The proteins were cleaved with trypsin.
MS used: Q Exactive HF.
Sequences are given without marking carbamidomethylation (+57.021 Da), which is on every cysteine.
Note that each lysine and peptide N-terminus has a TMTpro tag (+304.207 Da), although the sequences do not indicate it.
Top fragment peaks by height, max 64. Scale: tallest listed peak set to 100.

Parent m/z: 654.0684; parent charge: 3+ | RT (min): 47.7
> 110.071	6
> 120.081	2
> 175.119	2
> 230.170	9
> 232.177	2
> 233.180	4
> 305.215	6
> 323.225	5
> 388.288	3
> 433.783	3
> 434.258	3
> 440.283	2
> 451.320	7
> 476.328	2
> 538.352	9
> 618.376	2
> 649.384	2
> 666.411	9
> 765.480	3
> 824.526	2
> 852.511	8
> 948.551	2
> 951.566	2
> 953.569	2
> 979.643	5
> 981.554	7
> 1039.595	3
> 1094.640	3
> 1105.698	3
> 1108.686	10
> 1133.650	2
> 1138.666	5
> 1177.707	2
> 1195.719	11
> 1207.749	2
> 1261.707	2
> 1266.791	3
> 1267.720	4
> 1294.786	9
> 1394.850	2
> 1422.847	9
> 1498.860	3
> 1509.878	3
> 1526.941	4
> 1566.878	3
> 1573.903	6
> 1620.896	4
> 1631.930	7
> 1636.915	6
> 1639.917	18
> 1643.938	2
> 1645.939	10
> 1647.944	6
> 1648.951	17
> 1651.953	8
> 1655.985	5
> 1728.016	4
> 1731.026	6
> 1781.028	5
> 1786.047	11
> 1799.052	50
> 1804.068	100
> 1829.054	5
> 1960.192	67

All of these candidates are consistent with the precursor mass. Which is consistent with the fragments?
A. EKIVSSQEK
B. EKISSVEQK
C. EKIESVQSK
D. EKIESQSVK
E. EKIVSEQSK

C

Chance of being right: 99%
Ions assigned:
| m/z | ion |
|---|---|
| 451.32 | y1 |
| 538.35 | y2 |
| 666.41 | y3 |
| 765.48 | y4 |
| 852.51 | y5 |
| 981.55 | y6 |
| 1094.64 | y7 |
| 1526.94 | y8 |
| 434.26 | b1 |
| 433.78 | b2 2+ |
| 979.64 | b3 |
| 1108.69 | b4 |
| 1195.72 | b5 |
| 1294.79 | b6 |
| 1422.85 | b7 |
| 1509.88 | b8 |
| 649.38 | y3-NH3 |
| 1177.71 | b5-H2O |
| 1266.79 | a6 |
| 1394.85 | a7 |
| 1960.19 | precursor |
| 305.22 | intact tag |